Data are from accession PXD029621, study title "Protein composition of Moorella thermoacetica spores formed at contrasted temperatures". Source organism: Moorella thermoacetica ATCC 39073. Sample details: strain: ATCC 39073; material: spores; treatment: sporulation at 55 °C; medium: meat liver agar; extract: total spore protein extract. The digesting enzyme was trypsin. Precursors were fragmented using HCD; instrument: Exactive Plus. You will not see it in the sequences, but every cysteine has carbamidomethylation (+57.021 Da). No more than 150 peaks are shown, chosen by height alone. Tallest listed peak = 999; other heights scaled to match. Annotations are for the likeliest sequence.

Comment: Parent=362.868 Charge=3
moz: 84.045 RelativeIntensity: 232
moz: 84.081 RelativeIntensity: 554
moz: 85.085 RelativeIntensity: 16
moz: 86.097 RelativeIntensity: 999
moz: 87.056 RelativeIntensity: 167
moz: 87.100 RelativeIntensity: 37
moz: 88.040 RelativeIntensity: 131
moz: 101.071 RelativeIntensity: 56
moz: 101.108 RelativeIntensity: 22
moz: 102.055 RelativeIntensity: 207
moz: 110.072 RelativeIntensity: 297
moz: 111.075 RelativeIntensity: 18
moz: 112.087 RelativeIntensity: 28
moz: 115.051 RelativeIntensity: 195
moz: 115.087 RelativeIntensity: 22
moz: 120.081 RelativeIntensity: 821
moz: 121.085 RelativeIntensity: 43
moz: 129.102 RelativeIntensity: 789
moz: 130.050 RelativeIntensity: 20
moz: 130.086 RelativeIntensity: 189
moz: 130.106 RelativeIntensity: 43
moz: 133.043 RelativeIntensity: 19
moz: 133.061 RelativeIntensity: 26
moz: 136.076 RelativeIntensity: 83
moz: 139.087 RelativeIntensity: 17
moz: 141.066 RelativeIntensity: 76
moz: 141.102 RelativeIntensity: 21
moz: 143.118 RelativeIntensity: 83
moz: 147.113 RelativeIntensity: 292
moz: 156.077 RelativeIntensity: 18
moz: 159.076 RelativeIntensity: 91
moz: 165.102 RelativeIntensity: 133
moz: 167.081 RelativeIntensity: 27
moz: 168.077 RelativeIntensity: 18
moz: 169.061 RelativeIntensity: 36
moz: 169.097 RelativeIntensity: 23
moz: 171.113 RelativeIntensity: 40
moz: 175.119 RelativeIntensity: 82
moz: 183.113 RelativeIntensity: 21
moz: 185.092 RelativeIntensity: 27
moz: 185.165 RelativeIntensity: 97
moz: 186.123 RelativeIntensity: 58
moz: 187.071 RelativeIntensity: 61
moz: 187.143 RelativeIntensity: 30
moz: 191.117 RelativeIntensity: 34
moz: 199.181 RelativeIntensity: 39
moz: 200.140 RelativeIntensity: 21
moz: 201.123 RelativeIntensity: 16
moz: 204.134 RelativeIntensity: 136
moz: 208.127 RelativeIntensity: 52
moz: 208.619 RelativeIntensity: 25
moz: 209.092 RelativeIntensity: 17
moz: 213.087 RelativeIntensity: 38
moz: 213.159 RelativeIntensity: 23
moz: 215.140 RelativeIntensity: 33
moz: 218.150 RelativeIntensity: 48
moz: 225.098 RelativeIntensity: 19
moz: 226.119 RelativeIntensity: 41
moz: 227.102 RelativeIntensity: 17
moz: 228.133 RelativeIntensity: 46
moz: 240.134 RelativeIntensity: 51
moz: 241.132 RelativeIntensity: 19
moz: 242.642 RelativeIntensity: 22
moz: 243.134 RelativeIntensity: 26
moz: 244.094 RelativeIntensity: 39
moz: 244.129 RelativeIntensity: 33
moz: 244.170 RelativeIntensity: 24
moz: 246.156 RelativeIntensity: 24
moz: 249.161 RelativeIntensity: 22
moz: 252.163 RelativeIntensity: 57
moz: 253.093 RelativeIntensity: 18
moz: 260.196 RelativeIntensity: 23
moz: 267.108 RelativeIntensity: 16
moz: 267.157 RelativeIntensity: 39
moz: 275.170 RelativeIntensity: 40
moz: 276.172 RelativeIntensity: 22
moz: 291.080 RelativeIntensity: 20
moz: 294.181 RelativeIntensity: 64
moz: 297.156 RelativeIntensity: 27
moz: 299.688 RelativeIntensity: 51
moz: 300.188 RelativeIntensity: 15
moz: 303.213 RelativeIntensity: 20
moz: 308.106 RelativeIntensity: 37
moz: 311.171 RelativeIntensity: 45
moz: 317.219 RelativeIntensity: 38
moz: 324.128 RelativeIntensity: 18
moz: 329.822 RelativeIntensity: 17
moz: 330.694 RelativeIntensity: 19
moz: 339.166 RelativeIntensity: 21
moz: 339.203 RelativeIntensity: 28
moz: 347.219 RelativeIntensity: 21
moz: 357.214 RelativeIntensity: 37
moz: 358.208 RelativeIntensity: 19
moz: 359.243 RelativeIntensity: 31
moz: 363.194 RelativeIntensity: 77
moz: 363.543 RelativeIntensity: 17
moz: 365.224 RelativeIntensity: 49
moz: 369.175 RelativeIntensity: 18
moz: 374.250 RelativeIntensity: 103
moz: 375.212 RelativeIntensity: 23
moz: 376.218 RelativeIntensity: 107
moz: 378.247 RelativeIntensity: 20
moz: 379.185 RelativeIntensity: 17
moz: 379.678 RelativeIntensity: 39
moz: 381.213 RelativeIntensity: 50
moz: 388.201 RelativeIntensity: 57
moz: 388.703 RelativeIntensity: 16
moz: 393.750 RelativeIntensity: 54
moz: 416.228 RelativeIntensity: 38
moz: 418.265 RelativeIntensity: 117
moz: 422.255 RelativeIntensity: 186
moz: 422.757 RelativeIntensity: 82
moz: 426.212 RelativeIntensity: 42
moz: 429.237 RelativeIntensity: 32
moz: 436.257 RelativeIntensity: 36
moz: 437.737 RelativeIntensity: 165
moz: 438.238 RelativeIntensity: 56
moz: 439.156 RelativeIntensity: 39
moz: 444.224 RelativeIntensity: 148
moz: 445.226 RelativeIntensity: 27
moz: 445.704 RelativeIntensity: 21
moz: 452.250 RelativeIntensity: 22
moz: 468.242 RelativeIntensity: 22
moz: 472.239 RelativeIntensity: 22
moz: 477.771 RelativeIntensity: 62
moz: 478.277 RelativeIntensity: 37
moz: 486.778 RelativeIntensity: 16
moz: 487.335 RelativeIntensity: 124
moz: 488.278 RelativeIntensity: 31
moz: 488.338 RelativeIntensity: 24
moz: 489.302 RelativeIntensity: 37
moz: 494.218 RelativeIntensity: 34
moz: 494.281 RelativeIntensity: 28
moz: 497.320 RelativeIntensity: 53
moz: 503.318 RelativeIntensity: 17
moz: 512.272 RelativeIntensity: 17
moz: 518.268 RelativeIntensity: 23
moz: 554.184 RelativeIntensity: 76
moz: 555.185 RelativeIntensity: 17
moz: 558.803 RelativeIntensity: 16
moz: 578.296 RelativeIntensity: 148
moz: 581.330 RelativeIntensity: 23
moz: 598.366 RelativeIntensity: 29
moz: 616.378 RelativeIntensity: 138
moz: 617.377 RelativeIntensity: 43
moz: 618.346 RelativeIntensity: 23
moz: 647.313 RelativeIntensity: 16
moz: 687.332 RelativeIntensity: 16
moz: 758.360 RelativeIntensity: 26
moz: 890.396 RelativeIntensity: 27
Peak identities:
- 147.11: y1
- 303.21: y2
- 374.25: y3
- 487.34: y4
- 244.17: y4++
- 616.38: y5
- 393.75: y7++
- 422.26: y8++
- 486.78: y9++
- 115.05: b2
- 244.09: b3
- 129.10: y1-H2O
- 130.09: y1-NH3
- 598.37: y5-H2O
- 299.69: y5-H2O++
- 477.77: y9-H2O++
- 87.06: a2
- 228.13: int(GGL)
- 84.05: imm E-H2O
- 84.08: imm K-NH3
- 86.10: imm L/I
- 101.11: imm K
- 102.06: imm E
- 112.09: imm R-NH3
- 85.09: imm K-NH3 iso1
- 87.10: imm L/I iso1
- 130.11: y1-H2O iso1
- 300.19: y5-H2O++ iso1
- 422.76: y8++ iso1
- 478.28: y9-H2O++ iso1
- 488.34: y4 iso1
- 617.38: y5 iso1
Likeliest peptide: GGEGGLELARK [0.99]
PTMs: none
Monoisotopic mass: 1085.5829 Da
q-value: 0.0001
Apparently also in the isolation window: HDADDPAAFK (3+), giving b2 253.09, y2 294.18, b3 324.13, y4 436.26, b4 439.16, b5 554.18